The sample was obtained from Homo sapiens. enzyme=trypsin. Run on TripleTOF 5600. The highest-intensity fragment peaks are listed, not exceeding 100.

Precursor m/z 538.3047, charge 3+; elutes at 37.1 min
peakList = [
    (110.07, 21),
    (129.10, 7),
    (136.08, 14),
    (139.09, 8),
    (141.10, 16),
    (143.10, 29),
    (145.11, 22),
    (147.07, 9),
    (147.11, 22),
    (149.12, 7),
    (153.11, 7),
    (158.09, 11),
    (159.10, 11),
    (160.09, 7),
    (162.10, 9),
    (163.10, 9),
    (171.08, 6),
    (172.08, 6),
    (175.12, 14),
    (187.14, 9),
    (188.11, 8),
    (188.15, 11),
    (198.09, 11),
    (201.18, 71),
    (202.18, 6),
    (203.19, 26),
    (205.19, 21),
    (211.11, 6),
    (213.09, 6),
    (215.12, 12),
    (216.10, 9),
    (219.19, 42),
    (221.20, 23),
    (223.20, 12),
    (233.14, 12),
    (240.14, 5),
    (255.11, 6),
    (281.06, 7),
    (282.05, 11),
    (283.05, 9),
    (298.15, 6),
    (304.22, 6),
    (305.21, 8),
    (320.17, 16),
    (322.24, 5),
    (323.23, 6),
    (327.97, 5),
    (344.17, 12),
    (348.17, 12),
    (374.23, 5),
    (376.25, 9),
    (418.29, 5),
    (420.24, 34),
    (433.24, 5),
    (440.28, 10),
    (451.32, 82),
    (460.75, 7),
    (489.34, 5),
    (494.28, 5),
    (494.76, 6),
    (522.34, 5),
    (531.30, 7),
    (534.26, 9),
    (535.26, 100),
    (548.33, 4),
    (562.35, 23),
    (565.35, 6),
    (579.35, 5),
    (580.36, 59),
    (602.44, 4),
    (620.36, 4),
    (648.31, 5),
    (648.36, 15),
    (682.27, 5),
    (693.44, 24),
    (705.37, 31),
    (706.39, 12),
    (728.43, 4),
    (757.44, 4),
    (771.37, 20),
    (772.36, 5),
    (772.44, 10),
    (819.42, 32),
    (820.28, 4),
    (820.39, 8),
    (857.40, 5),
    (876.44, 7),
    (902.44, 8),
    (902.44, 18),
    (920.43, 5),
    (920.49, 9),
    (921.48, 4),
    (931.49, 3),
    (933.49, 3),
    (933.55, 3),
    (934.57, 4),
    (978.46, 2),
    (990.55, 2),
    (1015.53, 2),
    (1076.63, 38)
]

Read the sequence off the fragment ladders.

Neutral mass 1611.892 Da (precursor m/z 538.3047, 3+).

y series | from C-terminus | start H2O + H+ (19.018):
y1 451.32: +432.30 = K(+304.21)
y2 580.36: +129.04 = E
y3 693.44: +113.08 = L/I
MH+ exceeds the last y ion by 919.46, corresponding to residues left unassigned

b ions read from the N-terminal end; the starting point is a proton (1.007):
b1 420.24: +419.23 = D with the terminal +304.21
b2 535.26: +115.02 = D
b3 648.36: +113.10 = L/I
b4 705.37: +57.01 = G
b5 819.42: +114.05 = N

b 819.42 plus y 693.44 differs from the neutral mass plus two protons by 101.05 = T

The match is the peptide [iTRAQ8plex]-DDLGNTLEK[iTRAQ8plex]. Its calculated mass is 1611.893 Da. Telling L from I takes more than these masses.

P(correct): 0.99
Marked peaks: intact tag 305.21; b1 420.24; y1 451.32; b2 535.26; y2-H2O 562.35; y2 580.36; a3 620.36; b3 648.36; y3 693.44; b4 705.37; b5 819.42; b6-H2O 902.44; b7-H2O 1015.53